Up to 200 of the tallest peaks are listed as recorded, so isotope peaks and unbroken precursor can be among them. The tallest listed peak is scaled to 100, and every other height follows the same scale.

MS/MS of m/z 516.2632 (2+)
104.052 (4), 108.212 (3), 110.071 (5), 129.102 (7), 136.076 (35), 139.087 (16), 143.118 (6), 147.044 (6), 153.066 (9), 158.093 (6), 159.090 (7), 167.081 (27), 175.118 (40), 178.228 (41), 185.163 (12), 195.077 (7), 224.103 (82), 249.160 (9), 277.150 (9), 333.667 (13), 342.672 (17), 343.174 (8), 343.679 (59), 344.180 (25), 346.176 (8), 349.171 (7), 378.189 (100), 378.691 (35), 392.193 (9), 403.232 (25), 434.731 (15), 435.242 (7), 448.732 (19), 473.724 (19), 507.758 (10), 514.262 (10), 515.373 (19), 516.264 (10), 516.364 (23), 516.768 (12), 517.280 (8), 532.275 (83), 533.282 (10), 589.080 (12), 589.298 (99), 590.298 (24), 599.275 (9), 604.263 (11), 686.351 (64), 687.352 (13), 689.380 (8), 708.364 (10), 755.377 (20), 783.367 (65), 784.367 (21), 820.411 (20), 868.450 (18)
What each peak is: imm. Y (136.076) | internal S(-h2o)P-CO (139.087) | y1-NH3 (158.093) | internal S(-h2o)P (167.081) | y1 (175.118) | internal S(-h2o)PG (224.103) | a2 (249.160) | y6++ (343.679) | y6++ 13C (344.180) | b3 (346.176) | y7++ (378.189) | y7++ 13C (378.691) | y3 (403.232) | y8++ (434.731) | prec-NH3++ (507.758) | y4-H2O (514.262) | prec++ (516.264) | prec++ 13C (516.768) | y4 (532.275) | y4 13C (533.282) | y5 (589.298) | y5 13C (590.298) | y6 (686.351) | y6 13C (687.352) | y7 (755.377) | y8 (868.450)
Proposed peptides:
#1 YLS(-h2o)PGELDR 90%
Mods: dehydration on S3
Monoisotopic mass: 1030.5084 Da
Explained intensity: 67%
Cleavages seen: 7 of 8
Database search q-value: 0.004

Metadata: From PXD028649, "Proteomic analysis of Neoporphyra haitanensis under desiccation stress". Sample species: Pyropia haitanensis. The study asks how the intertidal red alga Neoporphyra haitanensis responds at the protein level to desiccation and rehydration cycling. Thalli were air-dried to set relative water contents and then rehydrated. These runs compare fully hydrated thalli with thalli dried to 5% relative water content, using label-free proteomics. The sample: material: thalli; treatment: hydrated (control). Proteins were subjected to digestion with trypsin. Mass spectrometer Orbitrap Fusion Lumos, fragmentation HCD.